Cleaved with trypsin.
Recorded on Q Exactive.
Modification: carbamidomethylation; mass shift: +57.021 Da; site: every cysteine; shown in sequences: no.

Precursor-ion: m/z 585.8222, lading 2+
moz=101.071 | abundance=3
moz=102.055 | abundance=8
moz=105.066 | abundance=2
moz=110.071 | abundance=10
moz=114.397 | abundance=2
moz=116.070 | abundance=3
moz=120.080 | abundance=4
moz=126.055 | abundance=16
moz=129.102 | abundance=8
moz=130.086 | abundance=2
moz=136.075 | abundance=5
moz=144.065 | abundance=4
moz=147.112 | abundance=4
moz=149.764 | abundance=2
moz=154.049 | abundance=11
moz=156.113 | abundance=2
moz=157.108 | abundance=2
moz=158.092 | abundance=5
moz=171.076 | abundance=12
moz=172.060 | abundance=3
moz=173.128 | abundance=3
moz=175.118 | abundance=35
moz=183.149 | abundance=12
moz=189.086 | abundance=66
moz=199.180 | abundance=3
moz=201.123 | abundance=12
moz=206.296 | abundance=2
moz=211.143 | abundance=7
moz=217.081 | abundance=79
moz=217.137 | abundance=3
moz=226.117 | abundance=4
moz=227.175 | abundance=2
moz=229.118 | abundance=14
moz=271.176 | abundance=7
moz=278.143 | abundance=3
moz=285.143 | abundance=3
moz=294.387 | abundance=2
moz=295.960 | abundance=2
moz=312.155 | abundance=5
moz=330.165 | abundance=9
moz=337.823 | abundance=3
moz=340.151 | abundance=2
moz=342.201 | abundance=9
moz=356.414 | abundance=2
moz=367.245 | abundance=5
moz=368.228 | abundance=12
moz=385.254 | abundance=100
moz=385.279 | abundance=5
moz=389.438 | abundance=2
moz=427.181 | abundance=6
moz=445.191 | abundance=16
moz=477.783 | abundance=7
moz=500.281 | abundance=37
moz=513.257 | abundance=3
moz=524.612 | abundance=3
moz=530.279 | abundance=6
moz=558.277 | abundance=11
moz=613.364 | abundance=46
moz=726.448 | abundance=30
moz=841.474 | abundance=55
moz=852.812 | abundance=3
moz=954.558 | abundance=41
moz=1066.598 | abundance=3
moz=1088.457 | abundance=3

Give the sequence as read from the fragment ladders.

Taking the precursor at m/z 585.8222 with its charge of 2+, we get a neutral mass of 1169.630 Da.

Beginning at water plus a proton (19.018), read the y ions from the C-terminus:
y1 175.118: +156.100 = R
y3 385.254: +210.136 = a gap that could be L/I + P
y4 500.281: +115.027 = D
y5 613.364: +113.083 = L/I
y6 726.448: +113.084 = L/I
y7 841.474: +115.026 = D
y8 954.558: +113.084 = L/I
Interval from the last y ion to the full peptide (MH+): 216.08 = a gap that could be D + T, or E + S

b series, reading in from the N-terminus, initial value a proton (1.007):
b2 217.081: +216.074 = a gap that could be D + T, or E + S
b3 330.165: +113.084 = L/I
b4 445.191: +115.026 = D
b5 558.277: +113.086 = L/I

From these steps alone: <gap 216.074>LDLLD<gap 210.136>R. Any L could be I.

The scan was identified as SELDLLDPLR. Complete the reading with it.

216.074 = SE (calculated 216.075)
210.136 = PL (calculated 210.137)
Total: 1169.629 Da calculated, 1169.630 Da from the precursor.

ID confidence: 99%
Interpreted peaks: immonium E at 102.055, y1-H2O at 157.108, y1-NH3 at 158.092, y1 at 175.118, int PL-CO at 183.149, a2 at 189.086, int LL-CO at 199.180, int LD-CO at 201.123, int PL at 211.143, b2 at 217.081, int LL at 227.175, int LD at 229.118, y2-NH3 at 271.176, b3-H2O at 312.155, b3 at 330.165, int LDL at 342.201, y3-H2O at 367.245, y3-NH3 at 368.228, y3 at 385.254, b4-H2O at 427.181, b4 at 445.191, y8(2+) at 477.783, y4 at 500.281, a5 at 530.279, b5 at 558.277, y5 at 613.364, y6 at 726.448, y7 at 841.474, y8 at 954.558